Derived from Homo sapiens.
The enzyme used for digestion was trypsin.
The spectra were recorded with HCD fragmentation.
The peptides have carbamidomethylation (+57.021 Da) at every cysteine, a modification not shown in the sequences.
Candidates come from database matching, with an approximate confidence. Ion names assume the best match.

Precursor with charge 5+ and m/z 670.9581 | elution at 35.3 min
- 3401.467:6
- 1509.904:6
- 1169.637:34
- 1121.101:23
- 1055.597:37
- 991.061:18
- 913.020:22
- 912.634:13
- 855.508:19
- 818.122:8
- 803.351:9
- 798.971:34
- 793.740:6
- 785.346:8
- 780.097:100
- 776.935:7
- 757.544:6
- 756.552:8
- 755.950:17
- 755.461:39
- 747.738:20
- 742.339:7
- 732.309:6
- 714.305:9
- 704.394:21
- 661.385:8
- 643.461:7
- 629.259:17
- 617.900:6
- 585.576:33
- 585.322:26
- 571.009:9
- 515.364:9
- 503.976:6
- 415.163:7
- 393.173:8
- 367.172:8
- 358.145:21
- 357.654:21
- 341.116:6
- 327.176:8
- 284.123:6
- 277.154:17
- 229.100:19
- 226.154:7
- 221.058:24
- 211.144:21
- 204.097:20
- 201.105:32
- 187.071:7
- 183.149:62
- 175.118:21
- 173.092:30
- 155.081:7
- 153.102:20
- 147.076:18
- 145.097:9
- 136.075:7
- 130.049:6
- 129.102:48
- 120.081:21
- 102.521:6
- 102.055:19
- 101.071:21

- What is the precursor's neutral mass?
  By the relation M = (m/z − 1.00728) × 5, M is 3349.754 Da.

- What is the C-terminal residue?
  Arginine, symbol R.

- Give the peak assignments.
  {"y21+++": 780.097, "int(PL-CO)": 183.149, "y13++": 755.461, "y19++": 1055.597, "y21++": 1169.637, "y14++": 798.971, "int(PM-CO)": 201.105, "b2+": 173.092, "y20++": 1121.101, "y16++": 913.020, "int(PME)": 358.145, "imm(Q)": 101.071, "int(PL)": 211.144, "y1+": 175.118, "y20+++": 747.738, "imm(E)": 102.055, "y15++": 855.508, "int(PM)": 229.100, "y18++": 991.061, "int(PMEGVD)": 629.259, "y8+": 912.634, "y4+": 515.364, "b9+": 803.351, "a2+": 145.097, "b8-H2O+": 714.305, "b9-H2O+": 785.346, "y6+": 756.552, "int(PK)": 226.154, "b2-H2O+": 155.081, "int(EG)": 187.071, "int(PMEG)": 415.163, "y5+": 643.461, "b3-H2O+": 284.123, "b8+": 732.309, "y13+++": 503.976, "y13+": 1509.904}

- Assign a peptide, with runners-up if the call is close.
  1. ATESGAQSAPLPMEGVDISPKQDEGVLKVIKR - high